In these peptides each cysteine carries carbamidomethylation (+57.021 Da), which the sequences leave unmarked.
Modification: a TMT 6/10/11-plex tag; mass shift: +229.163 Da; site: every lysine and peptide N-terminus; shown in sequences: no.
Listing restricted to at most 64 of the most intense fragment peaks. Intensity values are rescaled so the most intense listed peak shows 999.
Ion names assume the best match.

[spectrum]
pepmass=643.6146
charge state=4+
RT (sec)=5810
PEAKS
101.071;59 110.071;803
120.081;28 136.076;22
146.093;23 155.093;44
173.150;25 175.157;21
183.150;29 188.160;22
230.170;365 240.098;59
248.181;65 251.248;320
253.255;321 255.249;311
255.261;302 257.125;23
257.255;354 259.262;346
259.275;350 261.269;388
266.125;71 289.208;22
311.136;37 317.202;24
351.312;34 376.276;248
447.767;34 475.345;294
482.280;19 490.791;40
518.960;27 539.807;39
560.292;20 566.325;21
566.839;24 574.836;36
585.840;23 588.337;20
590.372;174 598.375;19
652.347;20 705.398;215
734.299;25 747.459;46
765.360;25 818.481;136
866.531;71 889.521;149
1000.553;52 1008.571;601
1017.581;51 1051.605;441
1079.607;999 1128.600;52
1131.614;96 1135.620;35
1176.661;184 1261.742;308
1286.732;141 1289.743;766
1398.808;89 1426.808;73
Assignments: 101.07 = Q immonium, 110.07 = H immonium, 120.08 = F immonium, 230.17 = tag ion, 257.13 = QQ internal, 266.13 = HQ internal, 376.28 = y1, 447.77 = b3(2+), 475.35 = y2, 518.96 = b9(3+), 590.37 = y3, 705.40 = y4, 747.46 = b2, 818.48 = y5, 866.53 = a3, 889.52 = y6, 1000.55 = y7-17, 1008.57 = b4, 1017.58 = y7, 1079.61 = b5, 1176.66 = b6, 1261.74 = a7, 1289.74 = b7, 1398.81 = a8, 1426.81 = b8
Peptide call: KCFNAPLHQQALDDVK (prob. 0.99)
PTMs: only the fixed ones; Elemental formula: C106[13C]12H190N27[15N]3O31S; Error: +1.8 ppm; Bonds covered: 14 of 15; Neutral mass: 2570.429 Da; Order not shown by the fragments: K1-C2

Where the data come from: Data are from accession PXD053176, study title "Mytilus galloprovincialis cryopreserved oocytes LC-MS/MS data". Sample from Mytilus galloprovincialis. The proteins had been digested by trypsin. The instrument was LTQ Orbitrap Elite.